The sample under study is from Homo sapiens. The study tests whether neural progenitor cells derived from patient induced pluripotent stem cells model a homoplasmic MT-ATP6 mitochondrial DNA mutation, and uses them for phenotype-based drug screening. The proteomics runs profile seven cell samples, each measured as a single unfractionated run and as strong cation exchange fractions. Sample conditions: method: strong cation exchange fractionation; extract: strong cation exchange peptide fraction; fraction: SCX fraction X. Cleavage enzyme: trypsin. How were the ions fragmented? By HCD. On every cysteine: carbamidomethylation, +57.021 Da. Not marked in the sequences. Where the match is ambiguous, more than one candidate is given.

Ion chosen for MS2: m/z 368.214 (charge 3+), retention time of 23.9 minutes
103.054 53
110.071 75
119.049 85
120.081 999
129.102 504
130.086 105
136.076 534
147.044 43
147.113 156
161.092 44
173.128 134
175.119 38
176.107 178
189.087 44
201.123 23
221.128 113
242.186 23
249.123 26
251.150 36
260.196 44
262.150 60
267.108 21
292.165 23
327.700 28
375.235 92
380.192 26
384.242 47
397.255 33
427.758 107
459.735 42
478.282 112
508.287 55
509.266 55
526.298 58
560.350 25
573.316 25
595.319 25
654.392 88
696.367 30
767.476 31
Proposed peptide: FTSLKEHIK
Match confidence: near certain
PTMs: none; Protein match: Zinc finger E-box-binding homeobox 1 (ZEB1, P37275); Protein's organism: Homo sapiens; Order not shown by the fragments: none
Peak identities: H immonium at 110.07, F immonium at 120.08, y1-H2O at 129.10, y1-NH3 at 130.09, y1 at 147.11, TS-CO internal at 161.09, SL-CO internal at 173.13, TS internal at 189.09, SL internal at 201.12, a2 at 221.13, y2-H2O at 242.19, b2 at 249.12, HI internal at 251.15, y2 at 260.20, EH internal at 267.11, y5(2+) at 327.70, y6-H2O(2+) at 375.24, EHI internal at 380.19, y6(2+) at 384.24, y3 at 397.26, y7(2+) at 427.76, y8(2+) at 478.28, y4-H2O at 508.29, y4-NH3 at 509.27, y4 at 526.30, y5 at 654.39, y6 at 767.48